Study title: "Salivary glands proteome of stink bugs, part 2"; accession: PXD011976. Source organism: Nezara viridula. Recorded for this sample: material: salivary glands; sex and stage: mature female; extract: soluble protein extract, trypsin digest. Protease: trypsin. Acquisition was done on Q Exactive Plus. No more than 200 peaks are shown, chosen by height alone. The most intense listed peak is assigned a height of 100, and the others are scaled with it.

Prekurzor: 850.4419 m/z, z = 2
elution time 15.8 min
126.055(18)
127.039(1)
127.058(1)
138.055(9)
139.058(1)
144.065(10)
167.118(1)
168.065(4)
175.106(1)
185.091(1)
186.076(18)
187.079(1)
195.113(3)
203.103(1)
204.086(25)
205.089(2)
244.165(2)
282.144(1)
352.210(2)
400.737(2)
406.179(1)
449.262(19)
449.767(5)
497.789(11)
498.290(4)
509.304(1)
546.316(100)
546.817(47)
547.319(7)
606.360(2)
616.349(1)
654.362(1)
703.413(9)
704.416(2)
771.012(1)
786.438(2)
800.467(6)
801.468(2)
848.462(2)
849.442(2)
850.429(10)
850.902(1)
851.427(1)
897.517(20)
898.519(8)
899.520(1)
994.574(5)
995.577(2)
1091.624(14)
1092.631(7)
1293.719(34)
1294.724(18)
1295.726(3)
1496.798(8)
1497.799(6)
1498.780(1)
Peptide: TTPPPPPPPPAPK plus O-linked sugar of composition HexNAc2 (+406.159 Da), site not determined
Chance of being right: 0.90
Interpreted peaks: 138.055 HexNAc fragment, 139.058 HexNAc fragment isotope, 144.065 HexNAc fragment, 167.118 PP-CO internal, 168.065 HexNAc-2H2O, 186.076 HexNAc-H2O, 187.079 HexNAc-H2O isotope, 195.113 PP internal, 203.103 b(2), 204.086 HexNAc, 205.089 HexNAc isotope, 244.165 y(2), 352.210 y(7) 2+, 400.737 y(8) 2+, 449.262 y(9) 2+, 449.767 y(9) 2+ isotope, 497.789 y(10) 2+, 498.290 y(10) 2+ isotope, 546.316 y(11) 2+, 546.817 y(11) 2+ isotope, 547.319 y(11) 2+ 2nd isotope, 606.360 y(6), 703.413 y(7), 704.416 y(7) isotope, 800.467 y(8), 801.468 y(8) isotope, 897.517 y(9), 898.519 y(9) isotope, 899.520 y(9) 2nd isotope, 994.574 y(10), 995.577 y(10) isotope, 1091.624 y(11), 1092.631 y(11) isotope, 1293.719 Y0, 1294.724 Y0 isotope, 1295.726 Y0 2nd isotope, 1496.798 Y1, 1497.799 Y1 isotope